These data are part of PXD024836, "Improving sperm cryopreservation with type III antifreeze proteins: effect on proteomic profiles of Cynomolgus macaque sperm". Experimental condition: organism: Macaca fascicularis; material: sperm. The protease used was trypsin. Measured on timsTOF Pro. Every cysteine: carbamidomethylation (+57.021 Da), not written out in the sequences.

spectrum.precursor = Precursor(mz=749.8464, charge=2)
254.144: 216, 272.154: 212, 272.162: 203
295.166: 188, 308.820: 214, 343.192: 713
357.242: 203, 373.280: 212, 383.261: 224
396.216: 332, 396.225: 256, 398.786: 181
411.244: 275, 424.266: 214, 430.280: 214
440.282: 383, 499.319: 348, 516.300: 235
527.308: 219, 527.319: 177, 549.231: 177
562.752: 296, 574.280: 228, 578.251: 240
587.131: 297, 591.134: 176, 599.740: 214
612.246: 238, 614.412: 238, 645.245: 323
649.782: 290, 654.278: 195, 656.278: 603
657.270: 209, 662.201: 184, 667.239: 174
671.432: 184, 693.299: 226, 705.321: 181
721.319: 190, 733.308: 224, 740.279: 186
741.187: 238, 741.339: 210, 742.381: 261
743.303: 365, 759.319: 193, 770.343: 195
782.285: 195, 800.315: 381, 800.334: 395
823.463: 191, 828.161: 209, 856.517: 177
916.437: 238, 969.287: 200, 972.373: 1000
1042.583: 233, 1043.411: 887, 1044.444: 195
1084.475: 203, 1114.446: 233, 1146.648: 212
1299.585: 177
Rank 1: LSALAAGDGSGYTCR
Match probability: 0.99
Calculated monoisotopic mass: 1497.6882 Da; Backbone bonds with an ion: 9 of 14; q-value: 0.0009; Neutral mass: 1497.678 Da; Residues whose order the peaks leave open: G7-D8, G11-R15
Fragment ions:
mz,ion
972.373,y9+
1043.411,y10+
343.192,internal-SALA
656.278,y5+
800.334,y7+
743.303,y6+
499.319,a6+
649.782,y13++
1114.446,y11+
693.299,y14++
254.144,b3-H2O+
741.339,parent-NH3++
272.162,b3+
527.319,b6+